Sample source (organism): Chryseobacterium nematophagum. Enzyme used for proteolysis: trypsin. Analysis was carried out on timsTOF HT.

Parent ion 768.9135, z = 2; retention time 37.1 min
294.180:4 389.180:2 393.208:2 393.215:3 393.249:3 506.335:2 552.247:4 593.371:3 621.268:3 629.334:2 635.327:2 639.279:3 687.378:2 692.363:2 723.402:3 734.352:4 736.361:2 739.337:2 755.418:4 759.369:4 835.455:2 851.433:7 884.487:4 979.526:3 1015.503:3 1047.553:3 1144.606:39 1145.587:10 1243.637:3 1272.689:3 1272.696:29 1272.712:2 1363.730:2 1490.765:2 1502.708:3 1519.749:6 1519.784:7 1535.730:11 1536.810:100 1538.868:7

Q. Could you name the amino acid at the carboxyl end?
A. It is lysine (K).

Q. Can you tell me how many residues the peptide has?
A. Residues: 12.

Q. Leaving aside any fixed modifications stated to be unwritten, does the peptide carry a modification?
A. None to report.

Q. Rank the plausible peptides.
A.
1. YTKPYQYSIVFK (0.99)

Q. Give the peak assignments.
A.
* 1536.810 = parent
* 1144.606 = y(9)
* 1272.696 = y(10)
* 884.487 = y(7)
* 552.247 = int. PYQY
* 294.180 = y(2)
* 1243.637 = b(10)
* 639.279 = int. PYQYS
* 393.249 = y(3)
* 1047.553 = y(8)
* 593.371 = y(5)
* 393.215 = b(3)
* 687.378 = y(11) 2+
* 635.327 = b(5)-H2O
* 506.335 = y(4)
* 389.180 = int. PYQ